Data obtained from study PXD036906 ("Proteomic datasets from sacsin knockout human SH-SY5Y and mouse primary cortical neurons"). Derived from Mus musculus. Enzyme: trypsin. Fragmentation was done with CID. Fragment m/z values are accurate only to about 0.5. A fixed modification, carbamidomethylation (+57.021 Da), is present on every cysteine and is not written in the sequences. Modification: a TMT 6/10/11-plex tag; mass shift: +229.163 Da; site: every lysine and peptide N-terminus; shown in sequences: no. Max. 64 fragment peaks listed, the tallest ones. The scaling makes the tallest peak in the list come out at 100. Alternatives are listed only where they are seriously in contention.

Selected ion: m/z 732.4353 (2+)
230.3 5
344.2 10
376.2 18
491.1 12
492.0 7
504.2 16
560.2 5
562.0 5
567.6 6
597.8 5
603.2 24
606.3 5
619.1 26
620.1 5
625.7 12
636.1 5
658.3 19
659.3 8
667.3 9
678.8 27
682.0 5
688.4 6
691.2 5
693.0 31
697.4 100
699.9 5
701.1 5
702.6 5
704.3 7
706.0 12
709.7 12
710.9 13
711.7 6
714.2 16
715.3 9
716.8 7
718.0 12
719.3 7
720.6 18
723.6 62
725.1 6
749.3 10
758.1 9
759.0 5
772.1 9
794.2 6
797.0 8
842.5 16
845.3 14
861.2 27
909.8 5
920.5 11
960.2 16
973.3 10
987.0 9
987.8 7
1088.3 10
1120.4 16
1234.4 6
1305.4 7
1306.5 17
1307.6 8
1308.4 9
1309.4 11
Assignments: {"376.2": "y1", "504.2": "y2", "603.2": "y3", "845.3": "y5", "973.3": "y6", "1120.4": "y7", "344.2": "b1", "491.1": "b2", "619.1": "b3", "861.2": "b5", "960.2": "b6", "1088.3": "b7", "704.3": "a4", "714.2": "b4-H2O or y4-H2O", "723.6": "p-H2O++", "620.1": "b3 isotope"}
Match: NFQIEVQK - 98%
Modified residues: only the fixed ones; Theoretical neutral mass: 1462.8550 Da; Precursor error: +0.7 ppm; Explained intensity: 35%; Organism: Mus musculus; Observed mass: 1462.856 Da